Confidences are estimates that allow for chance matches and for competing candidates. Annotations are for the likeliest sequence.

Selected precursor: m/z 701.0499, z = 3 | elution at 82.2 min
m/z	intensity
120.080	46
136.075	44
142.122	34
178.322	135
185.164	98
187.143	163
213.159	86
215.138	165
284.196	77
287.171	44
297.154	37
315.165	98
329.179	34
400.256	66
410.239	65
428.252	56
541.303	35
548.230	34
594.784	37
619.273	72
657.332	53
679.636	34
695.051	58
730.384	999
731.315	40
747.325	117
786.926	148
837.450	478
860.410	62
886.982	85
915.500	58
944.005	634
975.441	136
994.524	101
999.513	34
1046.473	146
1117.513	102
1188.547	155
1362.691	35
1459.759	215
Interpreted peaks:
ion	m/z
y11	1362.69
y12	1459.76
y12 2+	730.38
y13 2+	786.93
y14 2+	837.45
y15 2+	886.98
y16 2+	915.50
y17 2+	944.01
y18 2+	994.52
b2	215.14
b4	329.18
b5	428.25
b5-H2O	410.24
a2	187.14
a5	400.26
prec-H2O 3+	695.05
internal TGGV	315.17
immonium F	120.08
What it could be:
- LTGGVTIPPLMDRDELFVK - 90%
PTMs: none
Elemental formula: C95H157N23O28S
Monoisotopic mass: 2100.1289 Da
Error: -0.5 ppm
Explained intensity: 68%
Cleavages seen: 8 of 18
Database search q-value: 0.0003
Residues the ladder does not order: P9-K19

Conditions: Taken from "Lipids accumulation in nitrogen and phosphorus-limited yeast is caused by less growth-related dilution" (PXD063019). The study's record names Yarrowia lipolytica and Rhodotorula toruloides. Conditions of this sample: strain: IFO0880; material: cells; method: label-free data-dependent acquisition, Orbitrap Fusion Lumos. Digestion: trypsin. MS/MS fragmentation: HCD.